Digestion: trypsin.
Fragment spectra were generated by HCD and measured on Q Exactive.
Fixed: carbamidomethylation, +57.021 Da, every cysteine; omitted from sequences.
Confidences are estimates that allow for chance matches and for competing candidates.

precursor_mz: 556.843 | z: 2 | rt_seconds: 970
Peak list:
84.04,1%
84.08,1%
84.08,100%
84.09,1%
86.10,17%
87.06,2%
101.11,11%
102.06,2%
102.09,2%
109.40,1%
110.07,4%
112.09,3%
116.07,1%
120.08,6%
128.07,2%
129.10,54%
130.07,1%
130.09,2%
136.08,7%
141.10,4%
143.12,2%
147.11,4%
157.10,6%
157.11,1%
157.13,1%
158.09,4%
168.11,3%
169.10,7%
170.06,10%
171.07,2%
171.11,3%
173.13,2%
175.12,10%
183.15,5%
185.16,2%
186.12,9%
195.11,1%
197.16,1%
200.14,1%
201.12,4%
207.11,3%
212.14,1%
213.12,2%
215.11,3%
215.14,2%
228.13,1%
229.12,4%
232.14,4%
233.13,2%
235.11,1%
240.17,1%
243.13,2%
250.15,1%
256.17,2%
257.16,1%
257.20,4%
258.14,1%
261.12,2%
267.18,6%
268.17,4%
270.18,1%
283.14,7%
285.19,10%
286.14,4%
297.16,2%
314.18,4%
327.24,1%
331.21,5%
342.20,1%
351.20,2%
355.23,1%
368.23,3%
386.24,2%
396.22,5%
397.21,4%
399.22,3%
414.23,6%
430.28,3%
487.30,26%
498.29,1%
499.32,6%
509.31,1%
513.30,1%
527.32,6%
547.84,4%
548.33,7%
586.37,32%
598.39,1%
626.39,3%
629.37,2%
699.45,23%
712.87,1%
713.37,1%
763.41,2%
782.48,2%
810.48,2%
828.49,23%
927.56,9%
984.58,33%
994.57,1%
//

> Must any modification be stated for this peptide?
Negative.

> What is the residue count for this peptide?
It has 11 residues.

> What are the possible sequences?
KGVEIVGVVGR, probability 99%

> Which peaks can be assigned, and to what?
imm. K-NH3 = 84.08; int GV-CO = 129.10; y10+ = 984.58; y6+ = 586.37; y5+ = 487.30; y8+ = 828.49; y7+ = 699.45; imm. L/I = 86.10; a1+ = 101.11; y1+ = 175.12; b3+ = 285.19; y9+ = 927.56; b2+ = 186.12; b2-NH3+ = 169.10; precursor-NH3++ = 548.33; b5+ = 527.32; b4+ = 414.23; int GV = 157.10; b3-H2O+ = 267.18; a5+ = 499.32; b4-H2O+ = 396.22; y3+ = 331.21; a3+ = 257.20; int VE-CO = 201.12; y2+ = 232.14; int GVE = 286.14; b4-NH3+ = 397.21; y1-NH3+ = 158.09; y3-NH3+ = 314.18; b3-NH3+ = 268.17; precursor-H2O++ = 547.84; int VE = 229.12; y2-NH3+ = 215.11; b2-H2O+ = 168.11; b6+ = 626.39; imm. R-NH3 = 112.09; int GVEI = 399.22; y4+ = 430.28; int VGV = 256.17; imm. E = 102.06; int EI-CO = 215.14; y8-H2O+ = 810.48; b8+ = 782.48; a4+ = 386.24; int EI = 243.13; imm. E-H2O = 84.04; b5-H2O+ = 509.31; a6+ = 598.39; int VEI = 342.20; int IVG = 270.18; y1-H2O+ = 157.11; int VGVV = 355.23

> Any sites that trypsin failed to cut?
The sequence shows 1: after K1.